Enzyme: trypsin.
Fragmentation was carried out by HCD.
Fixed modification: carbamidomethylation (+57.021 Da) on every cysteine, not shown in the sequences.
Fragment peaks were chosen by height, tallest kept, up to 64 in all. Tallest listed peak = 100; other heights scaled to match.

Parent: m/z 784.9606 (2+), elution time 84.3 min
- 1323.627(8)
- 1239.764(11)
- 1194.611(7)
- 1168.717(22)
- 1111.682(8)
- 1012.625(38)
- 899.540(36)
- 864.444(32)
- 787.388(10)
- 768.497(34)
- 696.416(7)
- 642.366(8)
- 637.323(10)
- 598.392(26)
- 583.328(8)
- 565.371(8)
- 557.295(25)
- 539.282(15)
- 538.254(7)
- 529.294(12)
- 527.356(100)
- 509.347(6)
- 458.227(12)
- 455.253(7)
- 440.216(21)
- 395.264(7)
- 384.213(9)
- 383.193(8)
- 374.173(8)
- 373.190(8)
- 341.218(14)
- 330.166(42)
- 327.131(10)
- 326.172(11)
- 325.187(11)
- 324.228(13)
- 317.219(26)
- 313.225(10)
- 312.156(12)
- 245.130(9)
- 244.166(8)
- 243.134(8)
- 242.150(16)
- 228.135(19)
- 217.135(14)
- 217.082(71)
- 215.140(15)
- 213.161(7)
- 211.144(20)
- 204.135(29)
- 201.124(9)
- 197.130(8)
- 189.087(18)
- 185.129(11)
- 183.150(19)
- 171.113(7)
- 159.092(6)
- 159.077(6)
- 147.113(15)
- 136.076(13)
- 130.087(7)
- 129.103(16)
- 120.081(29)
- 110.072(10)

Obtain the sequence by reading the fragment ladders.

For the precursor at m/z 784.9606 in charge state 2+, the neutral mass is 1567.907 Da.

For the y series, read from the C-terminus and start from water plus a proton (19.018):
y1 147.113: +128.095 = K
y2 204.135: +57.022 = G
y3 317.219: +113.084 = L/I
y5 527.356: +210.137 = possibly L/I + P (order not shown)
y6 598.392: +71.036 = A
y8 768.497: +170.105 = possibly A + V, or G + L/I (order not shown)
y9 899.540: +131.043 = M
y10 1012.625: +113.085 = L/I
y? 1168.717: +156.092 = possibly R, or G + V (order not shown)
From the end of the y ladder to the whole peptide (MH+): 400.20 = an unread stretch

b fragments, read from the N-terminus, starting with one proton (1.007):
b2 217.082: +216.075 = possibly D + T, or E + S (order not shown)
b3 330.166: +113.084 = L/I
b? 458.227: +128.061 = possibly Q, or A + G (order not shown)
b? 557.295: +99.068 = V

b 330.166 plus y 1168.717 differs from the neutral mass plus two protons by 71.04 = A
b 458.227 plus y 1168.717 differs from the neutral mass plus two protons by 57.02 = G

Reading, N- to C-terminus: [216.075 Da]LAGVLM[170.105 Da]A[210.137 Da]LGK (unresolved stretches are given as masses). L is written for L/I.

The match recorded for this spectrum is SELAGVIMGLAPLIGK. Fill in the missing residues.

216.075 Da is SE, whose residues add up to 216.075.
170.105 Da is GL, whose residues add up to 170.106.
210.137 Da is PL, whose residues add up to 210.137.
The peptide's calculated mass is 1567.901 Da.

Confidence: 0.99
Peak labels: 147.113 y1, 204.135 y2, 317.219 y3, 527.356 y5, 598.392 y6, 768.497 y8, 899.540 y9, 1012.625 y10, 1168.717 y12, 217.082 b2, 330.166 b3, 458.227 b5, 557.295 b6, 129.103 y1-H2O, 130.087 y1-NH3, 312.156 b3-H2O, 383.193 b4-H2O, 440.216 b5-H2O, 539.282 b6-H2O, 189.087 a2, 171.113 GL internal, 183.150 PL-CO internal, 185.129 LA internal, 211.144 PL internal, 213.161 VI internal, 215.140 EL-CO internal, 228.135 AGV internal, 242.150 LAG internal, 243.134 EL internal, 245.130 IM internal, 324.228 PLI internal, 341.218 LAGV internal, 373.190 MGLA internal, 395.264 LAPL internal